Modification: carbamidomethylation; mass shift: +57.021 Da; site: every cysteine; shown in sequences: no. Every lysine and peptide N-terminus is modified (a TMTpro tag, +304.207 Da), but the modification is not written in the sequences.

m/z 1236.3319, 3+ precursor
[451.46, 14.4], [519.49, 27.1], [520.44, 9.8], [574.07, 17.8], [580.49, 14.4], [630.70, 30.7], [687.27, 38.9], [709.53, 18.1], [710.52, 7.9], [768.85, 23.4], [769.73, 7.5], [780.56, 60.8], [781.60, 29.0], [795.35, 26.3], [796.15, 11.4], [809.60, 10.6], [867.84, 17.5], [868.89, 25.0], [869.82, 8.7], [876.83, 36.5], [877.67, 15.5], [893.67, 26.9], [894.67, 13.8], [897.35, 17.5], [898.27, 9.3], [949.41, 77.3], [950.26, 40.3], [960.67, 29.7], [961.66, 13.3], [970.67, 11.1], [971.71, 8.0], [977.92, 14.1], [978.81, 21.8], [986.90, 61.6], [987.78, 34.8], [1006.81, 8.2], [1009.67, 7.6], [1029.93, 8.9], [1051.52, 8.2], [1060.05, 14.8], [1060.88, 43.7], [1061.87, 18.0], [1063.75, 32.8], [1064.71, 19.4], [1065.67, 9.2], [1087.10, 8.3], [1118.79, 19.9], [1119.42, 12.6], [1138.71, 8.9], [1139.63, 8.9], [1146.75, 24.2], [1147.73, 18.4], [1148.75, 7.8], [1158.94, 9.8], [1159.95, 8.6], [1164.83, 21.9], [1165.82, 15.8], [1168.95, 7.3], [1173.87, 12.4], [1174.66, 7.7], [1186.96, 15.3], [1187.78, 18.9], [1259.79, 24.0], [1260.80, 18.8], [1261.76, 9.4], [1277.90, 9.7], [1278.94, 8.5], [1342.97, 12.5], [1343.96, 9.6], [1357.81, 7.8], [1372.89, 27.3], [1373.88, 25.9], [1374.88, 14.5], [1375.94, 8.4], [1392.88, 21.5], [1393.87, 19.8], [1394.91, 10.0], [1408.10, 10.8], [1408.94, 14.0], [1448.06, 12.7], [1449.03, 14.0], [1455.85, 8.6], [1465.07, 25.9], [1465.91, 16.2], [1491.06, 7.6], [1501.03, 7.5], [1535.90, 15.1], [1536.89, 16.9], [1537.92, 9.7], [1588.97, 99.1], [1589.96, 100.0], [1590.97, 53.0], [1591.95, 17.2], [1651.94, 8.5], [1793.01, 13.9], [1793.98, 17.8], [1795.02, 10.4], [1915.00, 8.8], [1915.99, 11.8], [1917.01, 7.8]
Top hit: TIPGDTAWLLYDTYGFPVDLTGLIAEEK
Estimated confidence: 99%
Mass error: +1.6 ppm; Share of listed intensity explained: 57%; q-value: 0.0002; Protein match: Alanine--tRNA ligase, cytoplasmic (AARS1, P49588); Residues: 405-432; Precursor neutral mass: 3705.974 Da
What each peak is: y1 = 451.46, b2 = 519.49, b2 M+1 = 520.44, y2 = 580.49, b9++ = 630.70, b10++ = 687.27, y3 = 709.53, y3 M+1 = 710.52, y4 = 780.56, y4 M+1 = 781.60, b13++ = 876.83, y5 = 893.67, y5 M+1 = 894.67, y14++ = 897.35, b14-H2O++ = 949.41, b7 = 960.67, b7 M+1 = 961.66, y15++ = 978.81, b15++ = 986.90, y6 = 1006.81, b16++ = 1060.05, y7 = 1063.75, y7 M+1 = 1064.71, b8 = 1146.75, y8 = 1164.83, y8 M+1 = 1165.82, b9 = 1259.79, y9 = 1277.90, y9 M+1 = 1278.94, b10 = 1372.89, b10 M+1 = 1373.88, y10 = 1392.88, y10 M+1 = 1393.87, b23++ = 1408.10, b25-H2O++ = 1491.06, b11 = 1535.90, b11 M+1 = 1536.89, y12 = 1588.97, y12 M+1 = 1589.96, y14 = 1793.01, y14 M+1 = 1793.98, b14 = 1915.00, b14 M+1 = 1915.99

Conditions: The origin of the sample is Homo sapiens. The protease used was trypsin. Fragmentation | CID. MS2 resolution: low (0.5 m/z tolerance).